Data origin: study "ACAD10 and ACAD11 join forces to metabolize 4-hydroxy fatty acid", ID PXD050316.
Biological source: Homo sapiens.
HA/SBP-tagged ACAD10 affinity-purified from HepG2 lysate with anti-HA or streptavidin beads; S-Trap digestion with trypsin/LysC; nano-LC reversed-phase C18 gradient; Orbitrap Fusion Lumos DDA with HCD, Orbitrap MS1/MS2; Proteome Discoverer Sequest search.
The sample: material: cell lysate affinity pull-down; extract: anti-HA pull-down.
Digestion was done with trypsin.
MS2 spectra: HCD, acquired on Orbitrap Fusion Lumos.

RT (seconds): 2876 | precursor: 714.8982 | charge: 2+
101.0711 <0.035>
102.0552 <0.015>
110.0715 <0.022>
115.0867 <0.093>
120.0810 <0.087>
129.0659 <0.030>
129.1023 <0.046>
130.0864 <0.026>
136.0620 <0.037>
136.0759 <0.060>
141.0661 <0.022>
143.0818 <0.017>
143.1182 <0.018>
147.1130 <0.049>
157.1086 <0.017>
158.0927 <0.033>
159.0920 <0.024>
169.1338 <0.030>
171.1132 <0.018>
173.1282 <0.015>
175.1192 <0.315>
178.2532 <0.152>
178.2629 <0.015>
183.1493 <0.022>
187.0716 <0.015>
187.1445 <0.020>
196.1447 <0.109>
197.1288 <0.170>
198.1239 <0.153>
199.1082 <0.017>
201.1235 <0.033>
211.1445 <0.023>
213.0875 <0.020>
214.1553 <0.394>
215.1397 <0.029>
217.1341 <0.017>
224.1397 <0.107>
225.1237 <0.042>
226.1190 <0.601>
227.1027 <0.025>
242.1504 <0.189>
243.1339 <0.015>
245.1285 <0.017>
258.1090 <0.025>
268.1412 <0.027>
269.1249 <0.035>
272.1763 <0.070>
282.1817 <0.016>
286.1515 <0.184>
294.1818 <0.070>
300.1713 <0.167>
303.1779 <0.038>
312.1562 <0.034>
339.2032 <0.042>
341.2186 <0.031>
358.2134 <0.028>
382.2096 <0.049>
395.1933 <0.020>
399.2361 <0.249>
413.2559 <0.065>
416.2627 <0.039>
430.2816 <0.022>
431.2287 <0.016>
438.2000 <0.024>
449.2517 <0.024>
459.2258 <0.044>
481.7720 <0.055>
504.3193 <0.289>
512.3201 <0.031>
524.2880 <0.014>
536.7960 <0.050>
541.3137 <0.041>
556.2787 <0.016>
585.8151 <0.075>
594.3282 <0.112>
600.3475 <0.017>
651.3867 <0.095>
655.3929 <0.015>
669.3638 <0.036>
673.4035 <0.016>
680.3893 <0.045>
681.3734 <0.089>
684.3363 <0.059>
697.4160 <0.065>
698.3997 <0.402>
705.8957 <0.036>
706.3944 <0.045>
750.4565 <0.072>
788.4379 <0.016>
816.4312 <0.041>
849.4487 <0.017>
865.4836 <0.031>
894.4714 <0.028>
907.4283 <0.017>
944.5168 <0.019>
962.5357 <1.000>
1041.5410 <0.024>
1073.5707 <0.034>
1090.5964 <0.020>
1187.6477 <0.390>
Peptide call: QLPQPDVFPLFK (almost certain, 99%)
Mods: none
Monoisotopic mass: 1427.7813 Da
Precursor error: +0.4 ppm
Backbone bonds with an ion: 9 of 11
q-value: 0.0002
Protein: Protein AATF (AATF, Q9NY61)
Species: Homo sapiens
Termini: one end was not made by the enzyme
Order taken from the database: Q1-L2, P9-L10
Fragment ions:
101.0711	a1
120.0810	Imm-F
129.1023	y1-18
130.0864	y1-17
147.1130	y1
183.1493	internal-LP-28
198.1239	internal-PQ-28
211.1445	internal-LP
213.0875	internal-PD
214.1553	a2
217.1341	internal-FP-28
224.1397	b2-18
225.1237	b2-17
226.1190	internal-PQ
242.1504	b2
245.1285	internal-FP
294.1818	y2
312.1562	internal-PDV
339.2032	b3
358.2134	internal-FPL
438.2000	internal-PQPD
449.2517	b4-18
459.2258	internal-PDVF
481.7720	y8^2
504.3193	y4
536.7960	y9-18^2
556.2787	internal-PDVFP
585.8151	y10-17^2
594.3282	y10^2
651.3867	y5
669.3638	internal-PDVFPL
684.3363	internal-PQPDVF
705.8957	precursor-18^2
706.3944	precursor-18^2 M+1
750.4565	y6
865.4836	y7
962.5357	y8
1073.5707	y9-17
1090.5964	y9
1187.6477	y10